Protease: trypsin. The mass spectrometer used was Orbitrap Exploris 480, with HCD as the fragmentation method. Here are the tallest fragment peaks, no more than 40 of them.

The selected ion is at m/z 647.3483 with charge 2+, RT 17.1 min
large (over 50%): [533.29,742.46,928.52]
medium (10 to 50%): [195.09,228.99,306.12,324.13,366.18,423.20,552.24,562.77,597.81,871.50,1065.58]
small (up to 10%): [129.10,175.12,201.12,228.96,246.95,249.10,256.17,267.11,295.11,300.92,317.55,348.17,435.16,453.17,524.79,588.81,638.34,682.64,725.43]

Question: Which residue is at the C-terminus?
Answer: Arginine, written R.

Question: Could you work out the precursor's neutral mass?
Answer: The m/z less the proton mass (1.00728), all multiplied by 2, is 1292.682 Da.

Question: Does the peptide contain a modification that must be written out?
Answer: No, none to report.

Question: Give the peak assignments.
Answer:
y7 742.46
y10²⁺ 533.29
y9 928.52
b5 552.24
b3 366.18
int. EHG 324.13
y11²⁺ 597.81
y8 871.50
int. EHG-H2O 306.12
int. HG 195.09
y10 1065.58
b4 423.20
a2 201.12
int. EH 267.11
precursor-H2O²⁺ 638.34
int. EH-H2O 249.10
b3-H2O 348.17
y11-H2O²⁺ 588.81
int. EHGE 453.17
y7-NH3 725.43
y1 175.12

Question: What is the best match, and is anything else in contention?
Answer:
* VEHGEPGLKATR, probability 99%

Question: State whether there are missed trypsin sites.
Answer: After K9; 1 in total.